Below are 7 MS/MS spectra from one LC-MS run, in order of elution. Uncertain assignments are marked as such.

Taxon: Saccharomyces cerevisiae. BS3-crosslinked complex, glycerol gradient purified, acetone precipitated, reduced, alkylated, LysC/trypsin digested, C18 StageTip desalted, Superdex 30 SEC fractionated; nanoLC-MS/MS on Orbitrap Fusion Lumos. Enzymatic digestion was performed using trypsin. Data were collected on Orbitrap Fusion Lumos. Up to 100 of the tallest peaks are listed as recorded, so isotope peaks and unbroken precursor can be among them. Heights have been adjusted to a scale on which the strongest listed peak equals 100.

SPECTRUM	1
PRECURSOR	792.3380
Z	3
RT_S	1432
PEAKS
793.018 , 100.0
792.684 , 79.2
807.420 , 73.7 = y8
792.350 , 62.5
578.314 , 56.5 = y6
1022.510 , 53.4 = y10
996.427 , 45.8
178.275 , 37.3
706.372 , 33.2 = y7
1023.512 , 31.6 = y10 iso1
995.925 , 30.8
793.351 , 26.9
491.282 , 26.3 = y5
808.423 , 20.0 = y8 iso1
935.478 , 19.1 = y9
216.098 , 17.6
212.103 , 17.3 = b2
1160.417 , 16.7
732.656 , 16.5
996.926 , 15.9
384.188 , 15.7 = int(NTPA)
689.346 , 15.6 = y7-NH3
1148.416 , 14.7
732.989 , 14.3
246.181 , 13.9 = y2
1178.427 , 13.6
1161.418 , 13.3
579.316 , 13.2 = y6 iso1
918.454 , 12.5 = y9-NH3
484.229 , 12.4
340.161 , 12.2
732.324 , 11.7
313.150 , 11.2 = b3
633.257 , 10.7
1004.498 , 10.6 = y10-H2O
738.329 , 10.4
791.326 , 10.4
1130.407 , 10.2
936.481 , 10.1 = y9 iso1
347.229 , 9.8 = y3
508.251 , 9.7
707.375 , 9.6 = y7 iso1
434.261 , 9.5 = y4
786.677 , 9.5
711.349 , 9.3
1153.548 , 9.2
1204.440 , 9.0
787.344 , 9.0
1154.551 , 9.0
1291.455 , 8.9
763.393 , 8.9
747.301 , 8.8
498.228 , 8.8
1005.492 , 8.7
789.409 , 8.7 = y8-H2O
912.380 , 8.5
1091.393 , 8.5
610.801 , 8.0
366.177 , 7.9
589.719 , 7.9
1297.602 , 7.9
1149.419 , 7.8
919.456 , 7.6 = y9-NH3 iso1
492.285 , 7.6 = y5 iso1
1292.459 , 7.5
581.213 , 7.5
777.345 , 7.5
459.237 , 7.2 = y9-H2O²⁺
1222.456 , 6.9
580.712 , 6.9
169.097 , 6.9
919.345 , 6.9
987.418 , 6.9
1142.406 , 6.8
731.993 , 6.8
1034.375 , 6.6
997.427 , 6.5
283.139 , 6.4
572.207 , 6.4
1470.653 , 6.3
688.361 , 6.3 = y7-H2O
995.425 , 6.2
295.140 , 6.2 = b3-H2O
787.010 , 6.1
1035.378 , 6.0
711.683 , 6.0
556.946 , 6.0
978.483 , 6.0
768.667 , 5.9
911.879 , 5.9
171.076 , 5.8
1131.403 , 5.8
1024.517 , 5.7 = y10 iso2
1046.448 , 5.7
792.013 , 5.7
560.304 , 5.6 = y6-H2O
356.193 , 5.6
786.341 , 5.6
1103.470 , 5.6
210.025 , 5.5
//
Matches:
* PNTPAS[Phospho]GANGDGSM[Oxidation]SQTQSGSTVK - 65%
* PNTP[Oxidation]ASGANGDGS[Phospho]MSQTQSGSTVK - 10%
* PNT[Phospho]PASGANGDGSM[Oxidation]SQTQSGSTVK - 5%
* PNTPASGANGDGS[Phospho]M[Oxidation]SQTQSGSTVK - 5%
The fragments leave the site open.
Taxon: Achromobacter lyticus; Measured neutral mass: 2373.992 Da

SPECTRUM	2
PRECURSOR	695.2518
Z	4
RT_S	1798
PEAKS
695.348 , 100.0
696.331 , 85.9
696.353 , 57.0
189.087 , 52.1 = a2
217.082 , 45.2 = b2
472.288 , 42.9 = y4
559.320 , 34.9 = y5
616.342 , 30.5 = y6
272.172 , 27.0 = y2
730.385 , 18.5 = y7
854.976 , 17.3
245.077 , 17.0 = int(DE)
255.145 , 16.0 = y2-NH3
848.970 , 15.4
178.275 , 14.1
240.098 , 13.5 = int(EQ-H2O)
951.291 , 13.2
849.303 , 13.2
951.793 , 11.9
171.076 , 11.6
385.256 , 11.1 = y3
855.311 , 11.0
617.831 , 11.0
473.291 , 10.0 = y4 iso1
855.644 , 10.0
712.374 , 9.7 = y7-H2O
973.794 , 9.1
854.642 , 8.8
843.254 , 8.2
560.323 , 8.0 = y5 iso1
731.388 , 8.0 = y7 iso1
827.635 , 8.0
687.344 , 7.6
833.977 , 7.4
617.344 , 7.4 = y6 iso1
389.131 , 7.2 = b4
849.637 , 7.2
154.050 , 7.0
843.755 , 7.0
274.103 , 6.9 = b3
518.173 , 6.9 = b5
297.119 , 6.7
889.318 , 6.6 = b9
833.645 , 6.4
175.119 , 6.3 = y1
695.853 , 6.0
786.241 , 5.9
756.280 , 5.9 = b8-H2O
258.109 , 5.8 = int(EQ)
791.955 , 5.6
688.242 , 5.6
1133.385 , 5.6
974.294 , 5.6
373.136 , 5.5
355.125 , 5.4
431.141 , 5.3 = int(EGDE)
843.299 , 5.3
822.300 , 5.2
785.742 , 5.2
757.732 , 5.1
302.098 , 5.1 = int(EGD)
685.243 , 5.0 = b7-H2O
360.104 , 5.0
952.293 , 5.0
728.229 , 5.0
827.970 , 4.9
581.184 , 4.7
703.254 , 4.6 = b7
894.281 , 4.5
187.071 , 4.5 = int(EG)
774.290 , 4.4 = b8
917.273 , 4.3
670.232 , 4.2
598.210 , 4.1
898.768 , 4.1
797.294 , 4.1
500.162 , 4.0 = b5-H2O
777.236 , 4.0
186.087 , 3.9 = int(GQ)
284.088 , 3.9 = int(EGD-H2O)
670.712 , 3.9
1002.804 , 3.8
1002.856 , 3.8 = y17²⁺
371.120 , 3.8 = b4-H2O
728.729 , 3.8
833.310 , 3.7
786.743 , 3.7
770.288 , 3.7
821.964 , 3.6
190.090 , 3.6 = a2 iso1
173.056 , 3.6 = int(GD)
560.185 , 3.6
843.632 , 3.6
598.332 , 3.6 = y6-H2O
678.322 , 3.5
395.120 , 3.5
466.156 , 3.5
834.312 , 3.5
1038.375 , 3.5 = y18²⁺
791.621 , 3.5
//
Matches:
* SEGDEGQADEDEQQDDDM[Oxidation]NGSSLPR + a calcium ion in place of two protons (+37.947 Da) (site open) - 90%
Taxon: Saccharomyces cerevisiae; Measured neutral mass: 2776.978 Da

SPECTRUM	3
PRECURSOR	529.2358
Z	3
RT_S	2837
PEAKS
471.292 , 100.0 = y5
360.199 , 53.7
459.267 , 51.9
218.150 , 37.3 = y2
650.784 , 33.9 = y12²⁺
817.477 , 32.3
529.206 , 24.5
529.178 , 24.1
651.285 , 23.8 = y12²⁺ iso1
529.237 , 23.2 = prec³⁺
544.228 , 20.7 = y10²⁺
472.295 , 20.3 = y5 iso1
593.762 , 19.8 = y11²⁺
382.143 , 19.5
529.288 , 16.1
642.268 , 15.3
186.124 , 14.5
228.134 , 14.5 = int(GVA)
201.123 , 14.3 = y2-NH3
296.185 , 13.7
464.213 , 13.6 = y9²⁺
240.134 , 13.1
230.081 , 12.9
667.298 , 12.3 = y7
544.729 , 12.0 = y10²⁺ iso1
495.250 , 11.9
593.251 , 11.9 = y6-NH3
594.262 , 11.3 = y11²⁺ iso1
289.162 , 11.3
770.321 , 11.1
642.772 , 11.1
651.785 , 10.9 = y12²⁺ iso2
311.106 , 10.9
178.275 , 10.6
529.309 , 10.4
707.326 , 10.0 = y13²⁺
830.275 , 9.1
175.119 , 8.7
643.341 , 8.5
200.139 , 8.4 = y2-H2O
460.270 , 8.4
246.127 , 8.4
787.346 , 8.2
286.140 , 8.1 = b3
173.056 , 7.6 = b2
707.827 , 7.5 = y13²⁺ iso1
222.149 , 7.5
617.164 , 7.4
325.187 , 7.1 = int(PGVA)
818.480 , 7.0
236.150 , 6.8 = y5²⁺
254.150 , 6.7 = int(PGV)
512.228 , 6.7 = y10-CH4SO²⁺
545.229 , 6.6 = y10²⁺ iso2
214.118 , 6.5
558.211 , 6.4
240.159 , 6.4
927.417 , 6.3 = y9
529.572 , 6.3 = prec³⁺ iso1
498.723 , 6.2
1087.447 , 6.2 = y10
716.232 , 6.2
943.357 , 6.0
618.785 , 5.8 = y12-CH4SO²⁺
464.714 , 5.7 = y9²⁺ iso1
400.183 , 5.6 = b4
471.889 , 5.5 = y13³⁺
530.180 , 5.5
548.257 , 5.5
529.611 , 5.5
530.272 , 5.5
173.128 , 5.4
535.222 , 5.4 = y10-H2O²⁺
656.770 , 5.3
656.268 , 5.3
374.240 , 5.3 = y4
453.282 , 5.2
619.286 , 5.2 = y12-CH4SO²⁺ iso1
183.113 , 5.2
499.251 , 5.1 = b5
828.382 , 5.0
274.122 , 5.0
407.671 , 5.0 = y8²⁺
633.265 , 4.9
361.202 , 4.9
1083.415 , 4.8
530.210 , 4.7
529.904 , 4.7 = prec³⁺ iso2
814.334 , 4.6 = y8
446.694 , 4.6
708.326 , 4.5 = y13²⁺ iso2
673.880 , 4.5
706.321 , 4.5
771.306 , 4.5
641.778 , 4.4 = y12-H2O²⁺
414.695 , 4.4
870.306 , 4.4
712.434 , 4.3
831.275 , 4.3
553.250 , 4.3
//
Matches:
* GDINVC[Carbamidomethyl]LM[Oxidation]GDPGVAK with an aluminium ion in place of three protons (+23.958 Da); the site is not settled - 90%
Taxon: Saccharomyces cerevisiae; Measured neutral mass: 1584.686 Da

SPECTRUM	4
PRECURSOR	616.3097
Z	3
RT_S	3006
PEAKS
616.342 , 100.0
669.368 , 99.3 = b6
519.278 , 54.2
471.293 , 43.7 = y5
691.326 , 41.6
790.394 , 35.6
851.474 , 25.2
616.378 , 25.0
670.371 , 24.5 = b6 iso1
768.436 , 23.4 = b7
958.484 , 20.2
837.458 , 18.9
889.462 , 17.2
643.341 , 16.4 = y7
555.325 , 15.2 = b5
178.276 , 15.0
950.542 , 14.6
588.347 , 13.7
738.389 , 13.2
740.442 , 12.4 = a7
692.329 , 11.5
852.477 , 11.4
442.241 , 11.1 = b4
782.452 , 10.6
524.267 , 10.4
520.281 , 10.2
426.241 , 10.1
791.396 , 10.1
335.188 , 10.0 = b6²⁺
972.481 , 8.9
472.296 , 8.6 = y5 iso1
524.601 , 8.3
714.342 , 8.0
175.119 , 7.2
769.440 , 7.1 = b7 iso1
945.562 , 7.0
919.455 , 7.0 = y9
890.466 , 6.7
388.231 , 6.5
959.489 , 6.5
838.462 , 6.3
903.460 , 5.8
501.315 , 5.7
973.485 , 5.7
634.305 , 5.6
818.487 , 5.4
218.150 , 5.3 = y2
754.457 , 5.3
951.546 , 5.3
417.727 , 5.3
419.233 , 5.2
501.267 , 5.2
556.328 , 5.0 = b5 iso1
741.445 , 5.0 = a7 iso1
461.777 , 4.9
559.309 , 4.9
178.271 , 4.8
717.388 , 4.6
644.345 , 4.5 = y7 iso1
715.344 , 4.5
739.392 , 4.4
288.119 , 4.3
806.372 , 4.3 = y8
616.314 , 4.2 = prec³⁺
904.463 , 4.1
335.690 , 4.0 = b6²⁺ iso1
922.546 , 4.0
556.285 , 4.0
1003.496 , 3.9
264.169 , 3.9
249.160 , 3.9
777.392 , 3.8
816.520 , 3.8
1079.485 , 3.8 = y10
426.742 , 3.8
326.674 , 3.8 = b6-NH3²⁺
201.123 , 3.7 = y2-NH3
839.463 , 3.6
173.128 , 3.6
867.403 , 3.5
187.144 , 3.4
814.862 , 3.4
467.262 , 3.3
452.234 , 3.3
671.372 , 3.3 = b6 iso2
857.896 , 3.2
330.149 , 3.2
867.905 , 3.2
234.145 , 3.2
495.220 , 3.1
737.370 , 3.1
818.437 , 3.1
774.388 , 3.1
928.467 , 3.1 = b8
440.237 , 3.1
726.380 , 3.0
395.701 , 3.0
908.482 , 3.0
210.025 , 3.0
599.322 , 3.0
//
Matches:
* IRGDINVC[Carbamidomethyl]LM[Dioxidation]GDPGVAK - 90%
Mods: carbamidomethylation on C8 and dioxidation on M10; Taxon: Saccharomyces cerevisiae; Measured neutral mass: 1845.907 Da

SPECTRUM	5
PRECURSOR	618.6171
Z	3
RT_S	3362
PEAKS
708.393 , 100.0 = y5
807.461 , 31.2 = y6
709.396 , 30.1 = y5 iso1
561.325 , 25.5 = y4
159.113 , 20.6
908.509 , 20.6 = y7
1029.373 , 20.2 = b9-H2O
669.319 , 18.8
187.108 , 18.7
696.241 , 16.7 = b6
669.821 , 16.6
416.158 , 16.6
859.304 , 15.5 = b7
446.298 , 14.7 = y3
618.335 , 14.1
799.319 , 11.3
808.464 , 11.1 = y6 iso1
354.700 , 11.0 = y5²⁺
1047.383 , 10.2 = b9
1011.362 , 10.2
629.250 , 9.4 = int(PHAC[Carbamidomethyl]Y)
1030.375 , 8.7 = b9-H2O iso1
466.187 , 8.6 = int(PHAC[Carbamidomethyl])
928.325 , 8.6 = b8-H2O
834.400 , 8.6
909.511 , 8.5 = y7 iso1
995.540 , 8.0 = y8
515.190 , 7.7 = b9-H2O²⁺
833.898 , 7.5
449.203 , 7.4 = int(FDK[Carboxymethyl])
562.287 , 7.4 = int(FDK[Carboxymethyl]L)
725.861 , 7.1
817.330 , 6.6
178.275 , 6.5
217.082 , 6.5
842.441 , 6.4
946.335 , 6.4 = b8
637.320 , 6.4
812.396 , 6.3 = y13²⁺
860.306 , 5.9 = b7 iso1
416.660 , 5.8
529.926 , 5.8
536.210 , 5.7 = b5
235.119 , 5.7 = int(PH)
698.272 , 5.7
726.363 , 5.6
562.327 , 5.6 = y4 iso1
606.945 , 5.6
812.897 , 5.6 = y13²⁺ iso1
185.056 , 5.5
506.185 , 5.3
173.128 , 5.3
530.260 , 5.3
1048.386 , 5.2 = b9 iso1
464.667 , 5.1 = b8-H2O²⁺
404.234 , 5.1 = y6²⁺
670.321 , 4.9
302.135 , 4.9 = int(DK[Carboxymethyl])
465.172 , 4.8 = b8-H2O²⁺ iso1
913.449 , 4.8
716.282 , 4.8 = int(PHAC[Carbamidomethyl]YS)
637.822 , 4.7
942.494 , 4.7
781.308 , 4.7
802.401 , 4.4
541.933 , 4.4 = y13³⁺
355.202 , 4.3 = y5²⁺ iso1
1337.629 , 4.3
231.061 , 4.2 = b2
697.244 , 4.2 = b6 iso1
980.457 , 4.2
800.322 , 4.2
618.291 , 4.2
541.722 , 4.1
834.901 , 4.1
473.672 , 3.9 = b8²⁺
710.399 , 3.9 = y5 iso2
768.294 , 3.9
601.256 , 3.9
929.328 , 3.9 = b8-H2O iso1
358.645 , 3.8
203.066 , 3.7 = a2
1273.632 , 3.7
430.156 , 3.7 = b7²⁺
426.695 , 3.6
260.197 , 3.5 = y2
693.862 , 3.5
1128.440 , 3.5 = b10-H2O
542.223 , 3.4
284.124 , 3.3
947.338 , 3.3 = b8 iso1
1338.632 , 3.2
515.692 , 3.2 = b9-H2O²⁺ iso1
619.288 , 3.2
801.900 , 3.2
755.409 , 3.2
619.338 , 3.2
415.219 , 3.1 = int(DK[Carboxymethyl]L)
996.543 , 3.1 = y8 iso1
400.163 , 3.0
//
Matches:
* DDPHAC[Carbamidomethyl]YSTVFDK[Carboxymethyl]LK - 65%
* DDPHAC[Carbamidomethyl]YSTVFDKLK[Carboxymethyl] - 10%
The fragments leave the site open.
Measured neutral mass: 1852.829 Da

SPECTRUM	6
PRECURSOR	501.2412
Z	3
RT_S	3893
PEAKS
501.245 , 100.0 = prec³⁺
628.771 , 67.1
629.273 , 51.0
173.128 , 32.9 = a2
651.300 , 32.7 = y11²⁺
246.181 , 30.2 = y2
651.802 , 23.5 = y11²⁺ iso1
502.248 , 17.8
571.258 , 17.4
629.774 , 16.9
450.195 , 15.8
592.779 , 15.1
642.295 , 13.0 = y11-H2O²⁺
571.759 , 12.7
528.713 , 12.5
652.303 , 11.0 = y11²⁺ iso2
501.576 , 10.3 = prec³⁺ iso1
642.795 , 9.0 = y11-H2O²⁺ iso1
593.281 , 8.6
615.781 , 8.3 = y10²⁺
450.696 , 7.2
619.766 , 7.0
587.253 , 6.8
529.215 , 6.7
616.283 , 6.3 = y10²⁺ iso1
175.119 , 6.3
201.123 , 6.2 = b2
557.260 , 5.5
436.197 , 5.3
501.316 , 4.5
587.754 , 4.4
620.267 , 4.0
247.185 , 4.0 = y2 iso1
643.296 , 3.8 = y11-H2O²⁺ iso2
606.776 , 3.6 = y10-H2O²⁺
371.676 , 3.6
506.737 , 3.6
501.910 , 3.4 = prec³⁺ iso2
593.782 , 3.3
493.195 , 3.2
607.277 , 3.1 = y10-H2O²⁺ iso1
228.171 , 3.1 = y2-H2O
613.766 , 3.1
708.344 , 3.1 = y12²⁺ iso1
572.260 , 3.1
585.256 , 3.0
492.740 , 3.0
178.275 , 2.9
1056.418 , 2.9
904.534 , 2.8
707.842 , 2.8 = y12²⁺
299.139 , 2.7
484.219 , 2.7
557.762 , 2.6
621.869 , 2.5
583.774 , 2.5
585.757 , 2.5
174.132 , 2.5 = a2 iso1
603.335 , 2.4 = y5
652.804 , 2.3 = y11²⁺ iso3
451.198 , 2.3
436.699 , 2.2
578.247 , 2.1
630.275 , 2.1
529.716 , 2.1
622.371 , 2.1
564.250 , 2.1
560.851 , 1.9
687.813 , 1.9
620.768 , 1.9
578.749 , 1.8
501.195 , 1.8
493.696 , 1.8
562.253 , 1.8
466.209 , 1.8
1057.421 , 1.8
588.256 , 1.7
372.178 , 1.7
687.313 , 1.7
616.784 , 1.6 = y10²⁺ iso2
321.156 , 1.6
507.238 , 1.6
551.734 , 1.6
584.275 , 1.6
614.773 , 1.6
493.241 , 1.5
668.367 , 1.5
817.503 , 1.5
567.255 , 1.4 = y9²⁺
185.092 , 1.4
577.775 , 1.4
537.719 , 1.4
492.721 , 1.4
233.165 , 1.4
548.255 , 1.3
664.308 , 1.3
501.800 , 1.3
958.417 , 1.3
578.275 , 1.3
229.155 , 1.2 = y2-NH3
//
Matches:
* SIAPSIYELEDVK plus a calcium ion in place of two protons (+37.947 Da), site not determined - 90%
Taxon: Saccharomyces cerevisiae; Measured neutral mass: 1500.702 Da

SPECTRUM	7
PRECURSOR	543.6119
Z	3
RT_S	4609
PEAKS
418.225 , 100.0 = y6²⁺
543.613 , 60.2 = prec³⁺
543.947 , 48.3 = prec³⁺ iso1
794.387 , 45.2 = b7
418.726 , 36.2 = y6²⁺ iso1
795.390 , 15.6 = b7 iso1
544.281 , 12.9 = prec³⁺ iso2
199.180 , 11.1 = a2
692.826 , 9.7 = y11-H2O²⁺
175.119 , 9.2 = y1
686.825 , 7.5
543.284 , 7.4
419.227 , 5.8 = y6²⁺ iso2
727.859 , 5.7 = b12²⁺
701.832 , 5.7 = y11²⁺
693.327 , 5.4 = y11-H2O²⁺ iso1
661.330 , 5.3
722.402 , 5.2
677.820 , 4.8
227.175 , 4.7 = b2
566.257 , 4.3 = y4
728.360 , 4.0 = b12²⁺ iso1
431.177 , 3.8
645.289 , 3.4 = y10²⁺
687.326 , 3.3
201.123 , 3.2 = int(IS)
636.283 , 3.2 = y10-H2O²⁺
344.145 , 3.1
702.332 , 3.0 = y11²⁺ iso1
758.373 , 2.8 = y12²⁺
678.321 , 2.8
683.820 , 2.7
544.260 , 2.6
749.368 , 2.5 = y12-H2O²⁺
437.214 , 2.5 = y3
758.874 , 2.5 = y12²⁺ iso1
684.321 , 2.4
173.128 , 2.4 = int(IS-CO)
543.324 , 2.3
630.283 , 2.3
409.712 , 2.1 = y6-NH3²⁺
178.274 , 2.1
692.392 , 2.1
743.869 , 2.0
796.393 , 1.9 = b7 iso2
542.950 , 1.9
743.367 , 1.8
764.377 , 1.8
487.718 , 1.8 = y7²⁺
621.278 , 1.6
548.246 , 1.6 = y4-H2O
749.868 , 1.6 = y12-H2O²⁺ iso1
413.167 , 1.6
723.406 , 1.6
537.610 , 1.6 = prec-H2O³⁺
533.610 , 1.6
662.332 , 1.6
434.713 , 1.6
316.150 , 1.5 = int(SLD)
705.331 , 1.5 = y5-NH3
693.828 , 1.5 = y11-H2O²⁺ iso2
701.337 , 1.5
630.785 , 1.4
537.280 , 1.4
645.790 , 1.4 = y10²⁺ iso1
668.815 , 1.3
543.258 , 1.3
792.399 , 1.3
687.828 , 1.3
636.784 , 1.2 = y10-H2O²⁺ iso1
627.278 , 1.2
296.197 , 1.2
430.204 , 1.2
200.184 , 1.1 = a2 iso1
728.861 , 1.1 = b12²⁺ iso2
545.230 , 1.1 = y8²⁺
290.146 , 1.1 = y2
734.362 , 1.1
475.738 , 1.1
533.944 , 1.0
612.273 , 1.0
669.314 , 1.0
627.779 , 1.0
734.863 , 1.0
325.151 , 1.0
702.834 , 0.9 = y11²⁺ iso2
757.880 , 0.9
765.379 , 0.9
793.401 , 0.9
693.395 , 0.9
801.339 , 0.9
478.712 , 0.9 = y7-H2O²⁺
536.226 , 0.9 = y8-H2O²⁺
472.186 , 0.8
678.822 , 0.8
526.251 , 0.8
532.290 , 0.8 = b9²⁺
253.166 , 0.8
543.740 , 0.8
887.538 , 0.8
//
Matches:
* IIISLDDLREFDR with an aluminium ion in place of three protons (+23.958 Da) (unlocalised) - 90%
Taxon: Saccharomyces cerevisiae; Measured neutral mass: 1627.814 Da